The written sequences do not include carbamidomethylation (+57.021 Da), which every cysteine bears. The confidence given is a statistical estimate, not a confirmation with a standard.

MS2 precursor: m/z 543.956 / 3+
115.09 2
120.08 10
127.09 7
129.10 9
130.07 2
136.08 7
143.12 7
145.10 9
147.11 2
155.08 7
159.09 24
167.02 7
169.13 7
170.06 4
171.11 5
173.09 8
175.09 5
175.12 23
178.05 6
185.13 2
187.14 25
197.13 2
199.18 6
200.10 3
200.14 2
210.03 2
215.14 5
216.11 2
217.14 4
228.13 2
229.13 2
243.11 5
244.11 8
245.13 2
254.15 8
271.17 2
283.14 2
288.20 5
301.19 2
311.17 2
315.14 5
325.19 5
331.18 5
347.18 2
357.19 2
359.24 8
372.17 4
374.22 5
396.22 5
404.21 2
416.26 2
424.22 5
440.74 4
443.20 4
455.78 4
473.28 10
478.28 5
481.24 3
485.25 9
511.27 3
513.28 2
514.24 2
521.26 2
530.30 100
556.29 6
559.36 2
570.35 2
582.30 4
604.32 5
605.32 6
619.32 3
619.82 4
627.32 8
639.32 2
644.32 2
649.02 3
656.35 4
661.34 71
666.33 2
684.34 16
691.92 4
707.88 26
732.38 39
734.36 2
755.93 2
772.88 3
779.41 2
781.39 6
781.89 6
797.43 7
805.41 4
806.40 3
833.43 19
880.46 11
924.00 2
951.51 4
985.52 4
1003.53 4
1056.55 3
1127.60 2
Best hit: LGWQAAGLTAMGNALR 99%
PTMs: none | Chemical formula: C71H116N22O20S | Share of listed intensity explained: 67% | Bond coverage: 14 of 15 | Organism: Pseudomonas aeruginosa | Neutral mass: 1628.846 Da | Residues whose order the peaks leave open: L1-G2
Marked peaks: a2 at 143.12, int. TA-CO at 145.10, int. TA-H2O at 155.08, immonium W at 159.09, b2 at 171.11, int. TA at 173.09, y1 at 175.12, int. AL at 185.13, int. LT-CO at 187.14, int. LT-H2O at 197.13, int. QA at 200.10, int. LT at 215.14, int. GW-CO at 216.11, int. GNA at 243.11, int. GW at 244.11, y2-NH3 at 271.17, y2 at 288.20, int. WQ at 315.14, y6^2 at 331.18, b3 at 357.19, y3 at 359.24, int. GWQ at 372.17, int. GWQA at 443.20, y4 at 473.28, b4 at 485.25, y5-NH3 at 513.28, y5 at 530.30, b5 at 556.29, y6-NH3 at 644.32, a7 at 656.35, y6 at 661.34, b7-H2O at 666.33, b7 at 684.34, y7 at 732.38, b8-H2O at 779.41, b8 at 797.43, y8 at 833.43, b9-H2O at 880.46, b10-H2O at 951.51, y10-H2O at 985.52, y10 at 1003.53, y11-H2O at 1056.55, y12-H2O at 1127.60

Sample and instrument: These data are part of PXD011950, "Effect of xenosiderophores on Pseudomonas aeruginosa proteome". The sample comes from Pseudomonas aeruginosa PAO1. Recorded for this sample: strain: PAO1; material: cell lysate; medium: iron-starvation medium. The protein sample was treated with trypsin for digestion. The measurements were made on Q Exactive.